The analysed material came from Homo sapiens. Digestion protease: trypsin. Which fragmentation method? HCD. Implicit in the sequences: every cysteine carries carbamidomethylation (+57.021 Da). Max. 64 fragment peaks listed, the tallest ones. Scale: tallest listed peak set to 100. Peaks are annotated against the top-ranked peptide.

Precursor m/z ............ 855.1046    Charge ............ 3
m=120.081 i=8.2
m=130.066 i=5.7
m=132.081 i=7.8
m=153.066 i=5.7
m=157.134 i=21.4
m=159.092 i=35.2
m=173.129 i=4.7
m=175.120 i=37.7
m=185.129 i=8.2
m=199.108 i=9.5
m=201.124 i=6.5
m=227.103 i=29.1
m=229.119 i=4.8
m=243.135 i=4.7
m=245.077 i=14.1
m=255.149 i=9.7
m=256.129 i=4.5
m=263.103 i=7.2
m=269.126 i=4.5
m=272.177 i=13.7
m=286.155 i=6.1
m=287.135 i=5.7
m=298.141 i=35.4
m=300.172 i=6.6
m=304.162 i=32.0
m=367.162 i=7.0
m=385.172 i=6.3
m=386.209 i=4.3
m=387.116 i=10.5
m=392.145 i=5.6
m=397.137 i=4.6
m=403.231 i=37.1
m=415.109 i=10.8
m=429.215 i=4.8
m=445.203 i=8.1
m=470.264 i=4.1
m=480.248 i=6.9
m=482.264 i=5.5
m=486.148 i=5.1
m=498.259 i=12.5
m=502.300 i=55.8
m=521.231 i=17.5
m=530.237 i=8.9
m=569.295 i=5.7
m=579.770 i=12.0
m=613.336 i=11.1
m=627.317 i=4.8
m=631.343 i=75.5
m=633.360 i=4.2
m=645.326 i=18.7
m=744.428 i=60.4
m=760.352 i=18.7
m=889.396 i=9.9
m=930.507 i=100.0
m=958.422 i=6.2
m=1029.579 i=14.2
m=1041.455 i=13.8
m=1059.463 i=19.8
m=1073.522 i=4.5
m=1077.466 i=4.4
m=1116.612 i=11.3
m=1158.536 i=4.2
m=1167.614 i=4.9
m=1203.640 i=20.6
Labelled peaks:
175.120	y1
304.162	y2
403.231	y3
502.300	y4
631.343	y5
744.428	y6
930.507	y7
1029.579	y8
1116.612	y9
1203.640	y10
185.129	b2
482.264	b5
569.295	b6
1073.522	b10
286.155	y2-H2O
287.135	y2-NH3
386.209	y3-NH3
613.336	y5-H2O
157.134	a2
173.129	int(SL-CO)
199.108	int(PE-CO)
201.124	int(SL)
227.103	int(PE)
229.119	int(EV)
243.135	int(LE)
245.077	int(DE)
263.103	int(FD)
272.177	int(WL-CO)
298.141	int(PEA)
300.172	int(WL)
385.172	int(PEAS)
392.145	int(FDE)
429.215	int(WLE)
498.259	int(PEASL)
645.326	int(PEASLF)
120.081	immonium F
159.092	immonium W
Ranked matches: {"ALPEASLFDESTVSSVWLEVVER": 0.99}
Chemical formula: C115H179N27O39
Calculated mass: 2562.2853 Da
Bonds covered: 14 of 22
Protein: E3 ubiquitin-protein ligase HERC2 (HERC2, O95714)